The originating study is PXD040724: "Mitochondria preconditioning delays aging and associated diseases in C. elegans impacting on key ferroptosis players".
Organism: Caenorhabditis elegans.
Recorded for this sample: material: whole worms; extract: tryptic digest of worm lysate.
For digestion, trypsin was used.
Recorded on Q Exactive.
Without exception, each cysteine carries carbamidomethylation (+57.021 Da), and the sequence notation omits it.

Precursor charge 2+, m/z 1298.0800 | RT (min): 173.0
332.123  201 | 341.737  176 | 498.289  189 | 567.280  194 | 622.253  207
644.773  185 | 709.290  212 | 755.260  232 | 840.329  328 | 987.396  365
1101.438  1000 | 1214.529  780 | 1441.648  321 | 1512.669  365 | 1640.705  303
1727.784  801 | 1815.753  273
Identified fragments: y_9+ at 1101.44; y_15+ at 1727.78; y_10+ at 1214.53; y_8+ at 987.40; y_7+ at 840.33; y_12+ at 1441.65; y_6+ at 709.29; y_5+ at 622.25
Call: FCDFNALSQANILNFMSTCGER - 90%
Calculated monoisotopic mass: 2594.1352 Da | Share of listed intensity explained: 65% | Backbone bonds with an ion: 8 of 21 | Protein match: Domain of unknown function DB domain-containing protein (dao-2, Q86LS4) | Residues: 41-62 | Neutral mass: 2594.145 Da | Order not shown by the fragments: F1-L7, S8-A10, N11-I12, T18-R22